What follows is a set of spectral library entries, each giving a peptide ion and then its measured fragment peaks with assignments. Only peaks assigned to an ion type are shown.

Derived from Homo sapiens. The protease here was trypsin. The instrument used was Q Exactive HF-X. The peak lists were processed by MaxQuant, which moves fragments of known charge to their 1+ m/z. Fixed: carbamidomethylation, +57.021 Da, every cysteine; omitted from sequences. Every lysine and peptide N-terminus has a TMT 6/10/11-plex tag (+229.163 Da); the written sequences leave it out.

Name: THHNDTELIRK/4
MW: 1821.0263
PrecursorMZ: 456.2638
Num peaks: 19
110.072 999 imm(H)
112.087 59 imm(R-17)
230.171 722 cleaved tag
303.224 46 a1
331.219 221 b1
376.277 155 y1
440.283 113 a2
450.268 44 b2-18
468.279 323 b2
494.825 73 y6(2+)
495.324 75 y6(2+) 13C
515.352 45 y2-17
577.342 49 a3
628.436 34 y3-17
719.380 33 b4
758.546 63 y4
1103.666 91 y7
1200.681 54 y8-17
1217.709 261 y8
Probability correct: 99%